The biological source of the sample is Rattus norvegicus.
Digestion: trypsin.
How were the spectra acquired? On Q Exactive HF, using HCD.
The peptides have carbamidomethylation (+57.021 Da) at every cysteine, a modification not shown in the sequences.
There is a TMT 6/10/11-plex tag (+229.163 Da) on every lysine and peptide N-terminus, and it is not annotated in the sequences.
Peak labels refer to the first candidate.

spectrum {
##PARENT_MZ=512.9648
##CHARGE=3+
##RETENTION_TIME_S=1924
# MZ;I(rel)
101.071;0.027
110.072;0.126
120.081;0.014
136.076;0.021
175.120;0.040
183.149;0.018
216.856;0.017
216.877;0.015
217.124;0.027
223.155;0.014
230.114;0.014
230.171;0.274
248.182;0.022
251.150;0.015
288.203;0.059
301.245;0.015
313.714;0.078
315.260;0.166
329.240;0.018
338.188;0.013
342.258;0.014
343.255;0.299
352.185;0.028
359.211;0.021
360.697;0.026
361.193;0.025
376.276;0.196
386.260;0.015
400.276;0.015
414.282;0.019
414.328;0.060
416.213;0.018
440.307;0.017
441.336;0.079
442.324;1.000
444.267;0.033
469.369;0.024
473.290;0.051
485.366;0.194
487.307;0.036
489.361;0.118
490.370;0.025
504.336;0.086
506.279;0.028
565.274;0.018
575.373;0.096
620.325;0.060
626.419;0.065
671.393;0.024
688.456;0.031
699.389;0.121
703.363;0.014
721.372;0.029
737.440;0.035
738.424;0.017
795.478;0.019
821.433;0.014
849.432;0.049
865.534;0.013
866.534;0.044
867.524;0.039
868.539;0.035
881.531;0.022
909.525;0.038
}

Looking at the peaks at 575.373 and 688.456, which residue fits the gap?
The separation is 113.083, consistent with leucine or isoleucine (L/I) at residue mass 113.084.

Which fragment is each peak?
230.171 whole tag | 376.276 y1 | 575.373 y3 | 504.336 y2 | 620.325 b3 | 849.432 b5 | 487.307 y2-NH3 | 688.456 y4 | 721.372 b4 | 506.279 b2 | 101.071 imm(Q) | 359.211 b1 | 703.363 b4-H2O | 821.433 a5 | 120.081 imm(F)

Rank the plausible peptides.
#1 EFNTQLAQK (high)

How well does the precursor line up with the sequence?
Theoretical m/z = 512.9644, thus error = +0.8 ppm.

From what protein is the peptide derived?
Golgin subfamily A member 4 (Golga4, Q5U4E6), residues 2032 to 2040.

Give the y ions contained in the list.
y1, y2, y3 and y4.

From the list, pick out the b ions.
b1, b2, b3, b4 and b5.